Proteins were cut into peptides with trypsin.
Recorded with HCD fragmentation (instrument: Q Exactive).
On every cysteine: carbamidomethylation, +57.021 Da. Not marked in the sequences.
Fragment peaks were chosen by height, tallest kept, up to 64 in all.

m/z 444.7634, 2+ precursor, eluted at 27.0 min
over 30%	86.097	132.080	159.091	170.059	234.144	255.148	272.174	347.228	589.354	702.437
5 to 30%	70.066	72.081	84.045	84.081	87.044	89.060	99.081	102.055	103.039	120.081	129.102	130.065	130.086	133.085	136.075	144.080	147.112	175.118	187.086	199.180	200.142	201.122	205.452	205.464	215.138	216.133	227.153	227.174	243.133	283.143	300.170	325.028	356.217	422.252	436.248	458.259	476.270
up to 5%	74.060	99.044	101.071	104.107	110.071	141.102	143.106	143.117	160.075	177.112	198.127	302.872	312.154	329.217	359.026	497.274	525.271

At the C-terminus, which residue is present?
The residue is lysine (K).

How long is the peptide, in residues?
Residue count: 7.

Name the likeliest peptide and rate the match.
WLLELSK
Confidence in the match: high

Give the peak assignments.
147.112 y1; 234.144 y2; 347.228 y3; 476.270 y4; 589.354 y5; 702.437 y6; 300.170 b2; 129.102 y1-H2O; 130.086 y1-NH3; 216.133 y2-H2O; 329.217 y3-H2O; 458.259 y4-H2O; 272.174 a2; 436.248 precursor-NH3²⁺; 199.180 int. LL-CO; 201.122 int. LS; 215.138 int. LE-CO; 227.174 int. LL; 243.133 int. LE; 356.217 int. LLE; 84.045 immonium E-H2O; 84.081 immonium K-NH3; 86.097 immonium L/I; 102.055 immonium E; 159.091 immonium W

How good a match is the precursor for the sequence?
The error is +0.7 ppm, given a calculated m/z of 444.7631.

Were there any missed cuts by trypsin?
No missed sites.

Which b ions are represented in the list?
b2.